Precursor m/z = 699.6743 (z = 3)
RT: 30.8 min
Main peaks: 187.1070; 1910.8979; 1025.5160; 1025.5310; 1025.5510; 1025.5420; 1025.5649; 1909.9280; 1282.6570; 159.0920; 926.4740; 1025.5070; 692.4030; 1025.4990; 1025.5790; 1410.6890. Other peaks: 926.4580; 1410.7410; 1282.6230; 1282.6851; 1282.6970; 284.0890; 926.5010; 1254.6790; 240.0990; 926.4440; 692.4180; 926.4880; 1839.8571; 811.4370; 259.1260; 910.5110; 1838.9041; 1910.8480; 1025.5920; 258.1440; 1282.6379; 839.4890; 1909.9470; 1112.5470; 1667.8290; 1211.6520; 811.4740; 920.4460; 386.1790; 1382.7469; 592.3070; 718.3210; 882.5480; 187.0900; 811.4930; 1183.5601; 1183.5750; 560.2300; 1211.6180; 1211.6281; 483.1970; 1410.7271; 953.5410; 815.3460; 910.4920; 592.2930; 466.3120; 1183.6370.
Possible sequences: {"VPRLPEFADWAQEQGDAPA": 0.99}
Modified residues: none
Theoretical neutral mass: 2095.9963 Da
Precursor mass error: +2.3 ppm
Bond coverage: 10 of 18
Observed mass: 2096.001 Da
Annotated peaks: 187.11 [y2], 258.14 [y3], 815.35 [y8], 466.31 [b4], 692.40 [b6], 910.51 [b8], 1025.54 [b9], 1211.62 [b10], 1282.66 [b11], 1410.73 [b12], 1667.83 [b14], 1839.86 [b16], 920.45 [b16(2+)], 1910.90 [b17], 1183.64 [a10], 386.18 [int WAQ], 560.23 [int PEFAD], 159.09 [immonium W]

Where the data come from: Derived from Homo sapiens. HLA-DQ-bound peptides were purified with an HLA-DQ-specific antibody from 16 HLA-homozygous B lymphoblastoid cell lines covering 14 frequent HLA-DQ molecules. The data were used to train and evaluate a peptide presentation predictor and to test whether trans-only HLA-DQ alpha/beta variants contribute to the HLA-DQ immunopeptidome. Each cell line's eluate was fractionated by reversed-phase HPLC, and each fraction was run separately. Sample conditions: run type: fraction series; strain: IHW09072; material: HLA-homozygous B lymphoblastoid cells; medium: RPMI with 15% fetal bovine serum and sodium pyruvate; extract: HLA-DQ-bound peptides (SPVL3 antibody affinity eluate); fraction: RP-HPLC fraction 24. Protease treatment was omitted before the peptides were measured. Acquired on TripleTOF 5600.